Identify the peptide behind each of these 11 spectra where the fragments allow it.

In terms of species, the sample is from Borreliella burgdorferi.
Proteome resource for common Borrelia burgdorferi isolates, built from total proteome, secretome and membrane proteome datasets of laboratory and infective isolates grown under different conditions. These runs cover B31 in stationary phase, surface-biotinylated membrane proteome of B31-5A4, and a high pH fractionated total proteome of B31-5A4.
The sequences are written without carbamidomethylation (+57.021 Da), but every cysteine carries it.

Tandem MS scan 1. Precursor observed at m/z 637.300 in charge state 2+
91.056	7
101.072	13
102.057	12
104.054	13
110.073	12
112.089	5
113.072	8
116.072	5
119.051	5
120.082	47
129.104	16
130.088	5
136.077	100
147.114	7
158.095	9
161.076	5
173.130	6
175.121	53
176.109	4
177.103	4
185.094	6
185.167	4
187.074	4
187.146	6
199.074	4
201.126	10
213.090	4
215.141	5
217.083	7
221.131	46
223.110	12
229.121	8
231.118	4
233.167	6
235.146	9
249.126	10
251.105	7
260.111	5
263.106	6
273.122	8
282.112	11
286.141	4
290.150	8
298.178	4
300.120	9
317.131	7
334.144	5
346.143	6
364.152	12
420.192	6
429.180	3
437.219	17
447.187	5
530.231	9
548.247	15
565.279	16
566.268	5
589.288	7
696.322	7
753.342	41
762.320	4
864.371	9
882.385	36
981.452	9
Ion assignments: -
Match: no confident match

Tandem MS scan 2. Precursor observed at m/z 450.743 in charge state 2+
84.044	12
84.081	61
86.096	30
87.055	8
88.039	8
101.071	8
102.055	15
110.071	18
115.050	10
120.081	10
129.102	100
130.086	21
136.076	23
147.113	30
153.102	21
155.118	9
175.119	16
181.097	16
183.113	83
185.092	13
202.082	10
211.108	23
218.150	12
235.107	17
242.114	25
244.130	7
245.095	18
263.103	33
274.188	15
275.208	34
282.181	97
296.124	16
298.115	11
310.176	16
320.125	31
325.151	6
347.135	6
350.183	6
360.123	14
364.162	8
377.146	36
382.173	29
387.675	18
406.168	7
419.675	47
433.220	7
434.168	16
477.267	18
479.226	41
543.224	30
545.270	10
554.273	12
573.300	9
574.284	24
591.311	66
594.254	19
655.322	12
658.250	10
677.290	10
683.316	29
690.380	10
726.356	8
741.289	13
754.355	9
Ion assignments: -
Match: unknown

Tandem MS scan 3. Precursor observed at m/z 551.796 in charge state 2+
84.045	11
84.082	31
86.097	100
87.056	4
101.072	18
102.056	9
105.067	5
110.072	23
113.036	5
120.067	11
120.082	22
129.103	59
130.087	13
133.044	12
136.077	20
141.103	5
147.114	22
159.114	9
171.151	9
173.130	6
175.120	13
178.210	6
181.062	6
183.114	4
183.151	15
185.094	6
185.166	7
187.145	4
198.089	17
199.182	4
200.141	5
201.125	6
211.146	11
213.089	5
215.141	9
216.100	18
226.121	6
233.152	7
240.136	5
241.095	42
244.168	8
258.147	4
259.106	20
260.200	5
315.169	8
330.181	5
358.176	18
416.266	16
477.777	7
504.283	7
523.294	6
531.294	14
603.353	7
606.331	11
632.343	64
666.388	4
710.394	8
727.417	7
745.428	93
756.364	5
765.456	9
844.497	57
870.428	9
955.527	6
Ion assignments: 175.120 (y1 +R), 416.266 (y3 +QI), 531.294 (y4 +D), 632.343 (y5 +T), 745.428 (y6 +L), 844.497 (y7 +V), 727.417 (y6-H2O), 955.527 (y8-H2O), 102.056 (a1), 84.045 (Imm-Q-NH3), 86.097 (Imm-L/I), 101.072 (Imm-Q)
Match: (+42.01)-SQ(+0.98)VLTDQIR (confidence 85%) or none of these (confidence 15%)
Mods: acetylation on the N-terminus and deamidation on Q2
Formula: C46H79N13O18

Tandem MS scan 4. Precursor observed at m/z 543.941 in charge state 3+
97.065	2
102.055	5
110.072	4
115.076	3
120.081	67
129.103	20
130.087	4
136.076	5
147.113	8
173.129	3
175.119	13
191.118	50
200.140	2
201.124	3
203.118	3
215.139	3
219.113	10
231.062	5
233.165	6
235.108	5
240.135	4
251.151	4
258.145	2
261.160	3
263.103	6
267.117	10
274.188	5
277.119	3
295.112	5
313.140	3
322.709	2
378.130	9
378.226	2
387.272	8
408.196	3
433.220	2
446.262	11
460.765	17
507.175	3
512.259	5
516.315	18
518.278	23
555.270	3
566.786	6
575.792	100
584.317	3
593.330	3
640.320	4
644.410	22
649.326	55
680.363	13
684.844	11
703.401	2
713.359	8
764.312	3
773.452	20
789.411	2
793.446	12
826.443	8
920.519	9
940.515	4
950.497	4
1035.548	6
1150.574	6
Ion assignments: -
Match: no confident match

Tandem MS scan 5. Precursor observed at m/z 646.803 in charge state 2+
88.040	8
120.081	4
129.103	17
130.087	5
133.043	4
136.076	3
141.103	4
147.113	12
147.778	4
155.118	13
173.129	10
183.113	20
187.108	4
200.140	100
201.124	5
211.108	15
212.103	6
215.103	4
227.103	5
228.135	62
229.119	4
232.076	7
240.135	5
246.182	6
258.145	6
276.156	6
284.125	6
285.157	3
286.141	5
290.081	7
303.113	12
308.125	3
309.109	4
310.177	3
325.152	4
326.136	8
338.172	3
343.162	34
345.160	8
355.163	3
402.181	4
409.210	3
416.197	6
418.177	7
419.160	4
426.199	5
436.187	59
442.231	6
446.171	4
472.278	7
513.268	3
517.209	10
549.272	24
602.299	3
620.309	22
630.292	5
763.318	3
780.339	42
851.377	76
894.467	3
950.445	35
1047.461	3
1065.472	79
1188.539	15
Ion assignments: 147.113 (y1 +K), 276.156 (y2 +E), 436.187 (y3 +C), 549.272 (y4 +I), 620.309 (y5 +A), 780.339 (y6 +C), 851.377 (y7 +A), 950.445 (y8 +V), 1065.472 (y9 +D), 228.135 (b2 +NL), 343.162 (b3 +D), 442.231 (b4 +V), 513.268 (b5 +A), 129.103 (y1-H2O), 130.087 (y1-NH3), 258.145 (y2-H2O), 418.177 (y3-H2O), 419.160 (y3-NH3), 602.299 (y5-H2O), 763.318 (y6-NH3), 1047.461 (y9-H2O), 211.108 (b2-NH3), 325.152 (b3-H2O), 326.136 (b3-NH3), 200.140 (a2), 187.108 (internal-DV-CO), 201.124 (internal-LD-CO), 215.103 (internal-DV), 229.119 (internal-LD), 232.076 (internal-AC), 286.141 (internal-DVA), 290.081 (internal-CE), 303.113 (internal-ACA), 345.160 (internal-CAI), 402.181 (internal-VACA), 416.197 (internal-ACAI), 446.171 (internal-DVAC), 88.040 (Imm-D), 133.043 (Imm-C(cam))
Match: NLDVACAICEK (confidence 99%)
Mods: only the fixed ones
Formula: C52H89N15O19S2

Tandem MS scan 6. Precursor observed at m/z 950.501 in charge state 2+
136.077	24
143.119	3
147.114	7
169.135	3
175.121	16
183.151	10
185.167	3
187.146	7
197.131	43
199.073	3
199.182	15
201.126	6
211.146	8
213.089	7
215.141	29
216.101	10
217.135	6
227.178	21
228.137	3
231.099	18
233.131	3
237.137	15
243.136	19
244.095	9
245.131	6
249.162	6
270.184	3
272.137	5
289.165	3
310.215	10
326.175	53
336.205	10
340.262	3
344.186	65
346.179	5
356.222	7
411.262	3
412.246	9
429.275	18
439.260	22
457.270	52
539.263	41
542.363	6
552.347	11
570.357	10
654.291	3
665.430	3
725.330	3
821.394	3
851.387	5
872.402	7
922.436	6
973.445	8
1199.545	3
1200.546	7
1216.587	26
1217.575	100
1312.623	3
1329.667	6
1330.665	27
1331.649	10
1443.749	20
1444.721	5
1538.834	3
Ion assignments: -
Match: unassigned

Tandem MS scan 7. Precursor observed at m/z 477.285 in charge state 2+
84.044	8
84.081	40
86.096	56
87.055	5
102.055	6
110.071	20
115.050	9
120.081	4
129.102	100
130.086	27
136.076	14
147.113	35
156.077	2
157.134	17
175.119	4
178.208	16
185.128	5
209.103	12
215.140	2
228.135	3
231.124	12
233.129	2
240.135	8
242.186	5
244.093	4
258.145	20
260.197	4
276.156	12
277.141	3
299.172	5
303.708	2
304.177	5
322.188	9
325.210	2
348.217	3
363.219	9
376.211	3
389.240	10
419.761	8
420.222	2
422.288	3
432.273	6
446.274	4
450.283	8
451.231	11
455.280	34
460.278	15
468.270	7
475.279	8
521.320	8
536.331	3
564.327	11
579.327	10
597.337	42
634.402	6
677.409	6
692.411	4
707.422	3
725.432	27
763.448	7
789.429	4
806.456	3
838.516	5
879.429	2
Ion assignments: 147.113 (y1 +K), 276.156 (y2 +E), 389.240 (y3 +I), 460.278 (y4 +A), 597.337 (y5 +H), 299.172 (y5++), 725.432 (y6 +K), 363.219 (y6++), 838.516 (y7 +L), 419.761 (y7++), 129.102 (y1-H2O), 130.086 (y1-NH3), 258.145 (y2-H2O), 579.327 (y5-H2O), 707.422 (y6-H2O), 157.134 (internal-AI-CO), 185.128 (internal-AI), 209.103 (internal-HA), 242.186 (internal-LK), 322.188 (internal-HAI), 450.283 (internal-LKHA), 451.231 (internal-HAIE), 84.044 (Imm-E-H2O), 84.081 (Imm-K-NH3), 86.096 (Imm-L/I), 102.055 (Imm-E), 110.071 (Imm-H)
Match: (+42.01)-ALKHAIEK selected as M+2 (confidence 90%)
Mods: acetylation on the N-terminus
Formula: C43H74N12O12

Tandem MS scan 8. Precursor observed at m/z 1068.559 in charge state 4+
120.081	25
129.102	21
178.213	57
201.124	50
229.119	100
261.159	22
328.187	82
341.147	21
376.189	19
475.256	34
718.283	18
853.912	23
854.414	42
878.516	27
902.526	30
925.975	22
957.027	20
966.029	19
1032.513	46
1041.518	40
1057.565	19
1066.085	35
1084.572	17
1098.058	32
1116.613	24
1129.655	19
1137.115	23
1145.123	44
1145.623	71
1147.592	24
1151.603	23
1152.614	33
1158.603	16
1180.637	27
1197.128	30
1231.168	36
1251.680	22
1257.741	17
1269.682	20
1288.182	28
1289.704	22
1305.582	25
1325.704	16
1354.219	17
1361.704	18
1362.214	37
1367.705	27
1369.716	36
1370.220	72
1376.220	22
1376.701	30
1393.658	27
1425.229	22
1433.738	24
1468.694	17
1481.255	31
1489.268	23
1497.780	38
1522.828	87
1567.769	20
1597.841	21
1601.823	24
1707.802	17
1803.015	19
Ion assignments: -
Match: unidentified

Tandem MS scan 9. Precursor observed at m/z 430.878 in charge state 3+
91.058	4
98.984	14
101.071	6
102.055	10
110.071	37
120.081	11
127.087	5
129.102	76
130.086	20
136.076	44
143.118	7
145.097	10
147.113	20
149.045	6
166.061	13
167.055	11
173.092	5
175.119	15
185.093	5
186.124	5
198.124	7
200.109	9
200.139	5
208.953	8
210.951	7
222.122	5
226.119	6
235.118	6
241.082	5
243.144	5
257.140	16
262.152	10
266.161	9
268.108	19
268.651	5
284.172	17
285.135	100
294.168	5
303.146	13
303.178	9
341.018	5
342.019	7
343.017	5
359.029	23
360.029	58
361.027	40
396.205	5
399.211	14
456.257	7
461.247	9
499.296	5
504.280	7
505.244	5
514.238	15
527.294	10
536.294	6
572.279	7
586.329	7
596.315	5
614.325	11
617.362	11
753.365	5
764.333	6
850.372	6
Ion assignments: 175.119 (y1 +R), 262.152 (y2 +S), 514.238 (y4 +DH), 764.333 (y6 +SY), 399.211 (b3 +(+42.01)-N(+0.98)KL), 200.109 (b3++), 456.257 (b4 +G), 527.294 (b5 +A), 614.325 (b6 +S), 596.315 (b6-H2O), 499.296 (a5), 586.329 (a6), 110.071 (Imm-H), 136.076 (Imm-Y)
Match: (+42.01)-N(+0.98)KLGASYDHSR (confidence 70%) or (+42.01)-NKLGASYDHSR selected as M+1 (confidence 20%)
The 1 Da shift has two readings: isotope or deamidation.

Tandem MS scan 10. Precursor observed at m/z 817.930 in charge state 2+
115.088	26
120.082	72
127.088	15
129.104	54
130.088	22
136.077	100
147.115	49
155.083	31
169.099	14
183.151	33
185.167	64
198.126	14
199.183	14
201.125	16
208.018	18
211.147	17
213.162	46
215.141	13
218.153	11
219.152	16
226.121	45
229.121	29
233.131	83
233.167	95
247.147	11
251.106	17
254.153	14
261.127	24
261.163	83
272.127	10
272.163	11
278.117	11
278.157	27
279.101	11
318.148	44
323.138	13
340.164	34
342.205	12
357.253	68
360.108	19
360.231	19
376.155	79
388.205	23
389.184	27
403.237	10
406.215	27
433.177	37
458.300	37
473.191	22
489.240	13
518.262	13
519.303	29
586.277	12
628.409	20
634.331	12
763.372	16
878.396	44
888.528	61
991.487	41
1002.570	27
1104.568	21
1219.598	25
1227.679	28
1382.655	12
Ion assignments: -
Match: unknown

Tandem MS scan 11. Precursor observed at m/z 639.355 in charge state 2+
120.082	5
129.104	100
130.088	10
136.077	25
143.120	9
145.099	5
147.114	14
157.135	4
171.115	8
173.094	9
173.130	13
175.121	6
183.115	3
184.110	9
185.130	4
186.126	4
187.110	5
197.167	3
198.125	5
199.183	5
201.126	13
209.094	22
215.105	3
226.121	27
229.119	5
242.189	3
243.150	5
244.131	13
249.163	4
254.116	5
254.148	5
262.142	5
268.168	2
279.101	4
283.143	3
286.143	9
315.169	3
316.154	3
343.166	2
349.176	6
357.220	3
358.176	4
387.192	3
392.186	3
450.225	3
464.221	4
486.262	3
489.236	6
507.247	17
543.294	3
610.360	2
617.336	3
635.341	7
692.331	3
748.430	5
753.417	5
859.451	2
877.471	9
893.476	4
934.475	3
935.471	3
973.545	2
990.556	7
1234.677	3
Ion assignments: 147.114 (y1 +K), 262.142 (y2 +D), 349.176 (y3 +S), 450.225 (y4 +T), 507.247 (y5 +G), 635.341 (y6 +K), 748.430 (y7 +L), 877.471 (y8 +E), 990.556 (y9 +L), 286.143 (b2 +(+42.01)-DK), 129.104 (y1-H2O), 130.088 (y1-NH3), 244.131 (y2-H2O), 489.236 (y5-H2O), 617.336 (y6-H2O)
Match: (+42.01)-DKLELKGTSDK selected as M+2 (confidence 90%) or (+42.01)-DKIELKGTSDK selected as M+2 (confidence 10%)
These differ only by I and L, which have the same mass.
Mods: acetylation on the N-terminus
Formula: C54H94N14O21
Protein: Outer surface protein A (ospA, Q09086)
Residues: 59-69